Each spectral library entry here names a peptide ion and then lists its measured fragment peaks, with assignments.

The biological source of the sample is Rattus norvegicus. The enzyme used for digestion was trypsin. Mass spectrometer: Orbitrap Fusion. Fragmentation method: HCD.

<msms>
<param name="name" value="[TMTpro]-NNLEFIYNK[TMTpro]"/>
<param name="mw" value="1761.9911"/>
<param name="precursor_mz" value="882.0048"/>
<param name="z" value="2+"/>
<mz>120.081 173.500 230.170 232.177 233.180 305.215 388.288 391.263 419.258 451.320 505.306 533.301 548.336 565.363 618.390 624.383 646.385 728.427 747.433 758.400 775.428 841.511 873.492 894.501 905.471 922.496 988.580 1007.584 1035.580 1117.621 1198.644 1312.688 1313.675 1344.747 1584.846 1601.868 1602.864 1605.874 1606.881 1607.883</mz>
<y>6 27 56 11 22 49 24 9 43 60 14 60 5 52 28 6 44 72 16 7 100 29 12 22 11 99 20 11 51 17 13 6 9 6 6 8 20 9 15 19</y>
<assignment>"Imm-F" "" "" "" "" "intact tag" "" "a(1)" "b(1)" "y(1)" "a(2)" "b(2)" "y(2)-NH3" "y(2)" "a(3)" "" "b(3)" "y(3)" "a(4)" "b(4)-NH3" "b(4)" "y(4)" "precursor-NH3(2+)" "a(5)" "b(5)-NH3" "b(5)" "y(5)" "a(6)" "b(6)" "y(6)" "b(7)" "b(8)" "" "y(8)" "" "" "" "" "" ""</assignment>
</msms>
Estimated probability: 0.99

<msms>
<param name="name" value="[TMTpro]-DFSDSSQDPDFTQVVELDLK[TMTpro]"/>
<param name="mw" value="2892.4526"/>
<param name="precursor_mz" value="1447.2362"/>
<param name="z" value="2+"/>
<mz>173.501 204.087 213.087 230.170 232.177 233.180 305.215 348.257 360.156 388.288 420.242 443.193 451.320 461.204 539.315 564.404 567.310 589.261 654.342 679.431 689.331 694.407 718.407 734.437 769.369 792.515 807.490 856.403 902.524 921.558 925.422 943.433 975.581 1020.626 1030.586 1071.490 1168.510 1186.518 1187.521 1399.599</mz>
<y>70 9 7 47 9 13 32 7 6 7 64 8 100 7 13 79 18 7 12 38 7 6 6 6 46 27 6 13 6 27 8 9 13 16 8 10 6 47 61 8</y>
<assignment>"" "" "int(DP)" "" "" "" "intact tag" "" "int(PDF)" "" "b(1)" "" "y(1)" "int(PDFT)" "a(2)" "y(2)" "b(2)" "int(PDFTQ)" "b(3)" "y(3)" "" "" "" "" "b(4)" "y(4)" "" "b(5)" "" "y(5)" "b(6)-H2O" "b(6)" "" "y(6)" "" "b(7)" "b(8)-H2O" "b(8)" "b(8) 13C" ""</assignment>
</msms>
Estimated probability: 0.99